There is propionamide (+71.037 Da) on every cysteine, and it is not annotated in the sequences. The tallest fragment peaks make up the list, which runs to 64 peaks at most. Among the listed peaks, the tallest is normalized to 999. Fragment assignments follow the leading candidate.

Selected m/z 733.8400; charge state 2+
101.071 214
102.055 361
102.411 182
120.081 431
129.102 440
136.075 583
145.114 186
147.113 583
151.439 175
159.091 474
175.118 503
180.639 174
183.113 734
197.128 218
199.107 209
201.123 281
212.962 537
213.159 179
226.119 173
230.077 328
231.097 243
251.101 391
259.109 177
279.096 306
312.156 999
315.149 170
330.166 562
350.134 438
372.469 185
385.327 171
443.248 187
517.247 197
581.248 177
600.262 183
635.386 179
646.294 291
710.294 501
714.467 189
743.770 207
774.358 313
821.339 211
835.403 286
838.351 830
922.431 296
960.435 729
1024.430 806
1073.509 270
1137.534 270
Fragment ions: 175.118 y1 +R; 581.248 y4 +MM(ox)Q; 710.294 y5 +E; 838.351 y6 +Q; 1024.430 y7 +W; 201.123 b2 +VT; 330.166 b3 +E; 443.248 b4 +I; 646.294 y5-CH4SO; 774.358 y6-CH4SO; 960.435 y7-CH4SO; 1073.509 y8-CH4SO; 183.113 b2-H2O; 312.156 b3-H2O; 101.071 Q immonium; 102.055 E immonium; 159.091 W immonium
Putative peptide: VTEIWQEMM(ox)QR (50%); or VTEIWQEM(ox)MQR (50%)
Same sequence; the site is what is uncertain.
From protein: Superoxide dismutase [Cu-Zn] (SOD3, A0AAA9TFG3); Protein positions: 97-107; Neutral mass: 1465.665 Da

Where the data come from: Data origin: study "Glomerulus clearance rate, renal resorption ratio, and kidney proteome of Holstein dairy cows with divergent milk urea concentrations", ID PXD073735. Taxon: Bos taurus. Recorded for this sample: strain: German Holstein; material: kidney cortex and medulla; medium: total mixed ration, 15% crude protein. The digesting enzyme was trypsin. Spectra were acquired on Q Exactive HF.